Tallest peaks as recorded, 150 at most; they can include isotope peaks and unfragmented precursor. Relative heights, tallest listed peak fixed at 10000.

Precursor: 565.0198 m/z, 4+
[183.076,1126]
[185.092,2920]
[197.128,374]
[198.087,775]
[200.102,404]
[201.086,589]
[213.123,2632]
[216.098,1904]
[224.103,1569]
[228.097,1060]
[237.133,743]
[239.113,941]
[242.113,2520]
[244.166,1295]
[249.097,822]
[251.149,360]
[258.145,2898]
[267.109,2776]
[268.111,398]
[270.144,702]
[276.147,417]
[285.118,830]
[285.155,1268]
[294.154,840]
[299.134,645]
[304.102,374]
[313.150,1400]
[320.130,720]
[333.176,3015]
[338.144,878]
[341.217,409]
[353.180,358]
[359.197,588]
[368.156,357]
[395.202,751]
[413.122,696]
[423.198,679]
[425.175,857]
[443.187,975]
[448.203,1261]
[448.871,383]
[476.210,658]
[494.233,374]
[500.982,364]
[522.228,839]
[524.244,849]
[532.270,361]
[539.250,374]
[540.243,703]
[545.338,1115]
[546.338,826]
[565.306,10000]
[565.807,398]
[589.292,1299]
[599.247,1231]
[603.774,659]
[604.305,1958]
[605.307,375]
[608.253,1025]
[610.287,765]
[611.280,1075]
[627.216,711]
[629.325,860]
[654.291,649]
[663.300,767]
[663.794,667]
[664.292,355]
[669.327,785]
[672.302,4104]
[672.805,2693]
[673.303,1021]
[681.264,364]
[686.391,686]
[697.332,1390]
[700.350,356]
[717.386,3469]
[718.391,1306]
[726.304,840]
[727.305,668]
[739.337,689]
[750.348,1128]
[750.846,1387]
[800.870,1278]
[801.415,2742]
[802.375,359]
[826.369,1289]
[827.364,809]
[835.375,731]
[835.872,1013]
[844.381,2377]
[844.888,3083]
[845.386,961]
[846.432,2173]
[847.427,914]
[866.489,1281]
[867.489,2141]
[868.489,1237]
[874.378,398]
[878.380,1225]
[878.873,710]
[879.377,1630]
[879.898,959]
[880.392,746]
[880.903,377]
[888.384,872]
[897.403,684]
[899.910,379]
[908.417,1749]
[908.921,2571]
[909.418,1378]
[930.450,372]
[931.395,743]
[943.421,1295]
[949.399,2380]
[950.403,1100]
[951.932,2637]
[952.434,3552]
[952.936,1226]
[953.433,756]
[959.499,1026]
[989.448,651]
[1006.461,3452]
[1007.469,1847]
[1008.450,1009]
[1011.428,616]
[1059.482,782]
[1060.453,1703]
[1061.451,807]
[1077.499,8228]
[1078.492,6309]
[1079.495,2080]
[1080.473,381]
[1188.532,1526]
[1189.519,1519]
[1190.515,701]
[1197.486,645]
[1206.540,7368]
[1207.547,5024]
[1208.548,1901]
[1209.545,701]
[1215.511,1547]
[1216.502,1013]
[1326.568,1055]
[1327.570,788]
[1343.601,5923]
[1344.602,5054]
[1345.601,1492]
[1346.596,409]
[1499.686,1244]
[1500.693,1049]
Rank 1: SAVPSGASTGVHEAC(cam)ELRDGEK
Certainty: 0.99
Modified residues: carbamidomethylation on C15
Precursor mass error: +2.7 ppm
Matched intensity: 61%
Backbone bonds with an ion: 16 of 21
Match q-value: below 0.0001
From protein: phosphopyruvate hydratase (LMXM_14_1160, E9APW3)
Location: 33-54
Protein's organism: Leishmania mexicana
Neutral mass: 2256.050 Da
Order not shown by the fragments: S1-V3, G10-V11, G20-K22
Fragment matches: y3 at 333.18, y4 at 448.20, y5 at 604.31, y6 at 717.39, y6(2+) at 359.20, y7 at 846.43, y8 at 1006.46, y9 at 1077.50, y9(2+) at 539.25, y10 at 1206.54, y10(2+) at 603.77, y11 at 1343.60, y11(2+) at 672.30, y13 at 1499.69, y13(2+) at 750.35, y14(2+) at 800.87, y15(2+) at 844.38, y16(2+) at 879.90, y17(2+) at 908.42, y18(2+) at 951.93, b3 at 258.15, y9-H2O at 1059.48, y10-H2O at 1188.53, y10-NH3 at 1189.52, y11-NH3 at 1326.57, y11-H2O(2+) at 663.30, y11-NH3(2+) at 663.79, y15-H2O(2+) at 835.38, y15-NH3(2+) at 835.87, y17-NH3(2+) at 899.91, y18-NH3(2+) at 943.42, internal EA-H2O at 183.08, internal PS at 185.09, internal VP at 197.13, internal SGA-H2O at 198.09, internal EA at 201.09, internal SGA at 216.10, internal PSG-H2O at 224.10, internal VH at 237.13, internal HE-CO at 239.11, internal PSG at 242.11, internal HE-H2O at 249.10, internal HE at 267.11, internal GVH at 294.15, internal PSGA at 313.15, internal HEA at 338.14, internal TGVH at 395.20, internal GVHE at 423.20, internal HE iso1 at 268.11, y5 iso1 at 605.31, y11-NH3(2+) iso1 at 664.29, y11(2+) iso1 at 672.81, y11(2+) iso2 at 673.30, y6 iso1 at 718.39, y13(2+) iso1 at 750.85, y15(2+) iso1 at 844.89, y15(2+) iso2 at 845.39, y16(2+) iso1 at 880.39, y17(2+) iso1 at 908.92, y17(2+) iso2 at 909.42, y18(2+) iso1 at 952.43, y18(2+) iso2 at 952.94, y18(2+) iso3 at 953.43, y8 iso1 at 1007.47, y10-NH3 iso1 at 1190.52, y10 iso1 at 1207.55, y10 iso2 at 1208.55, y10 iso3 at 1209.55, y11-NH3 iso1 at 1327.57, y11 iso1 at 1344.60, y11 iso2 at 1345.60, y11 iso3 at 1346.60, y13 iso1 at 1500.69

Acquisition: The sample derives from Leishmania mexicana MHOM/GT/2001/U1103. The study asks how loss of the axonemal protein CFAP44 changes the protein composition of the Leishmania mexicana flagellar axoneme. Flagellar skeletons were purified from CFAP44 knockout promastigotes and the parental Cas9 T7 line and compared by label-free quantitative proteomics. Sample details: strain: MHOM/GT/2001/U1103 Cas9 T7; material: flagellar skeletons (axonemes) of promastigotes; genotype: parental (Cas9 T7); extract: detergent- and salt-insoluble flagellar skeleton fraction. Digestion protease: trypsin. Spectra were acquired by HCD fragmentation; the instrument was Q Exactive.